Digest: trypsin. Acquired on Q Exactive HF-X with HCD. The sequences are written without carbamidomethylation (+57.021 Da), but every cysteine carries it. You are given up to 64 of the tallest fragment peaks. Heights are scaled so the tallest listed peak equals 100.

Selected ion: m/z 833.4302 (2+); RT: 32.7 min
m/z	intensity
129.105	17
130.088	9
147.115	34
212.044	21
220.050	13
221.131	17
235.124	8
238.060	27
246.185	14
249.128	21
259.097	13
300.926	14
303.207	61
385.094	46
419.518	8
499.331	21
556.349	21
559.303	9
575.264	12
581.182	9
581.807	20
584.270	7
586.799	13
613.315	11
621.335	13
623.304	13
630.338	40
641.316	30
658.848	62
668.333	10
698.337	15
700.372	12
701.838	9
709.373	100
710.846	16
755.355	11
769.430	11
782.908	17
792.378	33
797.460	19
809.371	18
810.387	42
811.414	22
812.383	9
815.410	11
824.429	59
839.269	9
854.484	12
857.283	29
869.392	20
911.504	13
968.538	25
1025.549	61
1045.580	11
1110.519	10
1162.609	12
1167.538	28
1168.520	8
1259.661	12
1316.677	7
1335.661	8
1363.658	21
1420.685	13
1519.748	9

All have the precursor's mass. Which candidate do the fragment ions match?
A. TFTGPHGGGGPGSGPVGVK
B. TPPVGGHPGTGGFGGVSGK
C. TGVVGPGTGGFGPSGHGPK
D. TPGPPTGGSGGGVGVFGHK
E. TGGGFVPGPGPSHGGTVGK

Option A, TFTGPHGGGGPGSGPVGVK. Compare the matched b and y ions: 29 for A, 3 for B, 3 for C, 4 for D and 5 for E.

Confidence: 0.99
Ion assignments: 147.12 (y1), 246.19 (y2), 303.21 (y3), 499.33 (y5), 556.35 (y6), 797.46 (y9), 854.48 (y10), 911.50 (y11), 968.54 (y12), 1025.55 (y13), 1162.61 (y14), 581.81 (y14(2+)), 1259.66 (y15), 630.34 (y15(2+)), 1316.68 (y16), 658.85 (y16(2+)), 709.37 (y17(2+)), 782.91 (y18(2+)), 249.13 (b2), 641.32 (b6), 698.34 (b7), 755.36 (b8), 812.38 (b9), 869.39 (b10), 1110.52 (b13), 1167.54 (b14), 584.27 (b14(2+)), 1363.66 (b16), 1420.69 (b17), 710.85 (b17(2+)), 1519.75 (b18), 129.11 (y1-H2O), 130.09 (y1-NH3), 621.34 (y15-H2O(2+)), 700.37 (y17-H2O(2+)), 623.30 (b6-H2O), 575.26 (b14-H2O(2+)), 701.84 (b17-H2O(2+)), 221.13 (a2), 613.32 (a6), 1335.66 (a16), 824.43 (parent-H2O(2+)), 235.12 (int PH)